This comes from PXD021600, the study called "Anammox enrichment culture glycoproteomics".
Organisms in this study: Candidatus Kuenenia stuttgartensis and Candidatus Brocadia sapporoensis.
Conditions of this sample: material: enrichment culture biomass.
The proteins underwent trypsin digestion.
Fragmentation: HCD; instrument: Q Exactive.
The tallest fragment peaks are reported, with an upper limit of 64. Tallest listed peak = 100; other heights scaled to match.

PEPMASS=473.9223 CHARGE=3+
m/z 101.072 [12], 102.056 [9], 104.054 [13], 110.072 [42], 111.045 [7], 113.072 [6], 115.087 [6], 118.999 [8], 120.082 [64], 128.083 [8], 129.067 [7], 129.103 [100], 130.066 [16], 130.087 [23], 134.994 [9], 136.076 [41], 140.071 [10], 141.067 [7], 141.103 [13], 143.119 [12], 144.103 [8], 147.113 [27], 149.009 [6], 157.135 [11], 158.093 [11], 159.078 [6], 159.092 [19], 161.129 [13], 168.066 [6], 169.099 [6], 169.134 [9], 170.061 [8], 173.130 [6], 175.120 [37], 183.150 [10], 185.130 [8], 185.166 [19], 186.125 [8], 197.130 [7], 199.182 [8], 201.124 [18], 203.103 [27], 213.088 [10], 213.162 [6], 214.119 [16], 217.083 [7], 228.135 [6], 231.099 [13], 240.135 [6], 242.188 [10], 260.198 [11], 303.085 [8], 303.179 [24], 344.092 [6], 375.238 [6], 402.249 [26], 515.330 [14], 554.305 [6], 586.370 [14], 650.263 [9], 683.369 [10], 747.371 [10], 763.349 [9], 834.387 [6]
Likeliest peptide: KAMM[Oxidation]GDIAALVGAR, 55%; KAM[Oxidation]MGDIAALVGAR, 45%
Taxon: Kuenenia stuttgartiensis | Measured neutral mass: 1418.745 Da
Fragment ions under the best match: 104.054 imm M, 158.093 y1-NH3, 175.120 y1, 231.099 b4-NH3²⁺, 303.179 y3, 402.249 y4, 515.330 y5, 586.370 y6, 650.263 b6, 763.349 b7, 834.387 b8